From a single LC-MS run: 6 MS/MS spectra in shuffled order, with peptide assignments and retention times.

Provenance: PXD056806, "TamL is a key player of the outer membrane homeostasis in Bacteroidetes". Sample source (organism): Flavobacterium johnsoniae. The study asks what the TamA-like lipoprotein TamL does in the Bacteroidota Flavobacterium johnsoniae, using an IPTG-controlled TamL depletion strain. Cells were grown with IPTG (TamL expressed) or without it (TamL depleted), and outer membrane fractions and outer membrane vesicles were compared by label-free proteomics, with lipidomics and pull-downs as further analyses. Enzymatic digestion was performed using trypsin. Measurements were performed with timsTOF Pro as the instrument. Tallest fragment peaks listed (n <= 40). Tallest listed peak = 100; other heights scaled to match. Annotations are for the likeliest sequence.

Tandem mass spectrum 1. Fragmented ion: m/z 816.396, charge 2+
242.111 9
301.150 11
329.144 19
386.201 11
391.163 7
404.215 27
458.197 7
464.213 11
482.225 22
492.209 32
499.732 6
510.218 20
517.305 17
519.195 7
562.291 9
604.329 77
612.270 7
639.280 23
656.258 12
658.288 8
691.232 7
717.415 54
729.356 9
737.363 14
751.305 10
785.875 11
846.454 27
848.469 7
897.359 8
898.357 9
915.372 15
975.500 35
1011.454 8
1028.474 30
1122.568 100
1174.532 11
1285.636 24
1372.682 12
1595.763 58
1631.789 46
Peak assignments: 242.111 (b3-H2O) | 329.144 (b4-H2O) | 386.201 (y3-H2O) | 404.215 (y3) | 482.225 (a5) | 492.209 (b5-H2O) | 510.218 (b5) | 517.305 (y4) | 604.329 (y5) | 639.280 (b6-H2O) | 717.415 (y6) | 737.363 (y12++) | 846.454 (y7) | 897.359 (b8-H2O) | 898.357 (b8-H2O M+1) | 915.372 (b8) | 975.500 (y8) | 1028.474 (b9) | 1122.568 (y9) | 1285.636 (y10) | 1372.682 (y11) | 1631.789 (precursor)
Sequence: GTTSYFEEISLEQK
Reliability: 99%
Retention time: 63.2 min

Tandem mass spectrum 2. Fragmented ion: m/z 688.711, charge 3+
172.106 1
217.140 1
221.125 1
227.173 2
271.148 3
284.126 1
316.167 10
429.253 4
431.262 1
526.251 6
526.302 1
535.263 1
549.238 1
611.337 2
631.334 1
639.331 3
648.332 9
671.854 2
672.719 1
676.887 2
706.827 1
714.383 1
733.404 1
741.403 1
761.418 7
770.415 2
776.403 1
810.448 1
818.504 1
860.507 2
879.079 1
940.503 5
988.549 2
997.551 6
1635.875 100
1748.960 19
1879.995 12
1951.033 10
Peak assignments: 284.126 (int. PGE) | 316.167 (b3) | 429.253 (b4) | 526.251 (int. PGEEI) | 526.302 (b5) | 639.331 (int. PGEEII) | 648.332 (y5) | 676.887 (y11++) | 741.403 (y12++) | 761.418 (y6) | 940.503 (y16++) | 997.551 (y8) | 1635.875 (y14) | 1748.960 (y15) | 1879.995 (y16) | 1951.033 (y17)
Sequence: LAMLPGEEIIHVLPQEFK
Reliability: 99%
Retention time: 78.4 min

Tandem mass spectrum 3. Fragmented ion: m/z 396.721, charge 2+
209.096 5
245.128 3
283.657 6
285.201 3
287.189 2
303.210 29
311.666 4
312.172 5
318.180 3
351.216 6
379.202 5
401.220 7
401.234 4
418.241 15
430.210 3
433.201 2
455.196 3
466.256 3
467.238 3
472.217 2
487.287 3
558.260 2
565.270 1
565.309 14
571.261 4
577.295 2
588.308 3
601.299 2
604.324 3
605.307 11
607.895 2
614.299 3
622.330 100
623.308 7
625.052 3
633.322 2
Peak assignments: 285.201 (y2-H2O) | 303.210 (y2) | 311.666 (y5++) | 318.180 (int. LGF) | 418.241 (y3) | 472.217 (b5-H2O) | 565.309 (y4) | 601.299 (b6-NH3) | 604.324 (y5-H2O) | 605.307 (y5-NH3) | 622.330 (y5)
Sequence: GLGFDKR
Reliability: 98%
Retention time: 14.4 min

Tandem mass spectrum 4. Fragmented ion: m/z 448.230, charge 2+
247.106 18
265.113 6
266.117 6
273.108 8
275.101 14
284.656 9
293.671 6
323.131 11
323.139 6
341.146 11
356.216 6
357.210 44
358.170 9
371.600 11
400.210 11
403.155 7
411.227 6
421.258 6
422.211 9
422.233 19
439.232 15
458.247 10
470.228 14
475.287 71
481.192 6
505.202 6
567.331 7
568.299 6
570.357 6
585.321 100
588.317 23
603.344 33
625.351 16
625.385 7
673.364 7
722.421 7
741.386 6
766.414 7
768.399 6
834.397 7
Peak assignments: 275.101 (b2-H2O) | 357.210 (y3-NH3) | 358.170 (int. QTQ) | 403.155 (b3-H2O) | 439.232 (precursor-H2O++) | 475.287 (y4) | 505.202 (b4-NH3) | 603.344 (y5) | 766.414 (y6)
Sequence: EYQTQVK
Reliability: 98%
Retention time: 7.8 min

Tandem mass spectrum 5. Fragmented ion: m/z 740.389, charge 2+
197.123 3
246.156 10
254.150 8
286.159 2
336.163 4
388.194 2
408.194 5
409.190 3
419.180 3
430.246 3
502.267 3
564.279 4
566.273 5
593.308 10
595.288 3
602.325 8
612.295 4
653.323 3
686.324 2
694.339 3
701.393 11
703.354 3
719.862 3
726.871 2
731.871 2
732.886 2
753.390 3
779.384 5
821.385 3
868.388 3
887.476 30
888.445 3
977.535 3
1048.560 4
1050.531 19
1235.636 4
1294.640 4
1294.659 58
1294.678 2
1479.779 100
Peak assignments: 246.156 (y2) | 408.194 (int. PFY) | 430.246 (b4) | 593.308 (b5) | 602.325 (y6) | 701.393 (y7) | 731.871 (precursor-NH3++) | 779.384 (b6) | 887.476 (y8) | 977.535 (b8) | 1048.560 (b9) | 1050.531 (y9) | 1294.659 (y11) | 1479.779 (precursor)
Sequence: GKPFYWVVAADAR
Reliability: 99%
Retention time: 62.7 min

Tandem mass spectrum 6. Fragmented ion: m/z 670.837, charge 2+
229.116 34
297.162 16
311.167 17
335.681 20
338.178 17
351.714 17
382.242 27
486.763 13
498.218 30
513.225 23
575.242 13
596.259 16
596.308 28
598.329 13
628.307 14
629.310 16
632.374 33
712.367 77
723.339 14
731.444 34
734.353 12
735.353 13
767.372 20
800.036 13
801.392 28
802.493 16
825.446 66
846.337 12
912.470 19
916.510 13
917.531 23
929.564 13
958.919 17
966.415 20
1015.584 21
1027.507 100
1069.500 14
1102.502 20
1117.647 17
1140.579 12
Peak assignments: 382.242 (y3) | 498.218 (b5-H2O) | 598.329 (y5) | 629.310 (b6) | 712.367 (y6) | 825.446 (y7) | 912.470 (y8) | 1027.507 (y9) | 1140.579 (y10)
Sequence: EAIDSLNESIHI
Reliability: 99%
Retention time: 66.4 min